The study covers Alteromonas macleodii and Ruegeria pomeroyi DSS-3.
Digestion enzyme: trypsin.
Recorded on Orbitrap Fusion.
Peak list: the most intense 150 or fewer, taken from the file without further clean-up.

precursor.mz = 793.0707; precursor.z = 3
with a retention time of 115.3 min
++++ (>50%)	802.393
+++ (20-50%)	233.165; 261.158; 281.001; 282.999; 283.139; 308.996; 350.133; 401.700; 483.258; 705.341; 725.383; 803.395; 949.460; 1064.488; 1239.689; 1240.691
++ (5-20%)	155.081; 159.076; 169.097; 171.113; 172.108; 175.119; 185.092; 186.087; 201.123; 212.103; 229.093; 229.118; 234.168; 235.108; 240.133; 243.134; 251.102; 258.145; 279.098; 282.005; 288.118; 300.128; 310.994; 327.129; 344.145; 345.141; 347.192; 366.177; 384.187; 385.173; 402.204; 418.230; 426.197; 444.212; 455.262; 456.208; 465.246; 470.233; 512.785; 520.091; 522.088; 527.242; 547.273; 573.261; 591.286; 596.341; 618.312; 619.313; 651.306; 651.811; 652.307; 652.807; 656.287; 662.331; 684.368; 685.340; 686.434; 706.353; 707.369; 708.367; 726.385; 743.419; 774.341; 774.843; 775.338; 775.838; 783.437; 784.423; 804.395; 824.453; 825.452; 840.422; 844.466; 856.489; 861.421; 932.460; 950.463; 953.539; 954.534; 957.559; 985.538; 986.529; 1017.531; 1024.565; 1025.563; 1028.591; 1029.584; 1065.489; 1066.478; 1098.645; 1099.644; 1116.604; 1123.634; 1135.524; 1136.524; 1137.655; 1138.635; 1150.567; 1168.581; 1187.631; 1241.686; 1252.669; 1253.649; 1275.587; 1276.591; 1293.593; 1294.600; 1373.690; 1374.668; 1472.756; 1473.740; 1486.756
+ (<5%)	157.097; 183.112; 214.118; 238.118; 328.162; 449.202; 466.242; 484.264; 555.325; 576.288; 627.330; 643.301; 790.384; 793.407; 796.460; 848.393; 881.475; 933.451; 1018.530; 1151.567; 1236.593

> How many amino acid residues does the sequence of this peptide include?
Residues: 23.

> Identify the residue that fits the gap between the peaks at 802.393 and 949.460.
For a gap of 147.067, the match is phenylalanine (F), with residue mass 147.068.

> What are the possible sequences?
FLPGQTVLEVGTADFPSAEAAEK
Estimated confidence: confident
Close rivals: none in contention

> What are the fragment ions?
802.393,y8+
233.165,a2+
803.395,y8+ isotope
283.139,internal PGQ
401.700,y8++
1064.488,y10+
949.460,y9+
483.258,internal PGQTV
261.158,b2+
705.341,y7+
418.230,y4+
1065.489,y10+ isotope
596.341,internal PGQTVL
804.395,y8+ 2nd isotope
384.187,internal PGQT
950.463,y9+ isotope
345.141,internal GTAD
402.204,y8++ isotope
1293.593,y13+
618.312,y6+
385.173,internal PSAE
347.192,y3+
1135.524,y11+
527.242,internal PSAEAA
456.208,internal PSAEA
288.118,internal TAD
547.273,y5+
234.168,a2+ isotope
619.313,y6+ isotope
1275.587,y13-H2O+
1294.600,y13+ isotope
258.145,y2-H2O+
985.538,b9+
706.353,y21+++
1276.591,y13-H2O+ isotope
1136.524,y11+ isotope
856.489,b8+
484.264,internal PGQTV isotope
Likely also present: VEDLDLVEANEAFAAQAC[Carbamidomethyl]AVNK (3+), giving b2+ 229.118, b3+ 344.145, y6+ 662.331, b6+ 685.340, y7+ 790.384, y8+ 861.421, y9+ 932.460, y11+ 1150.567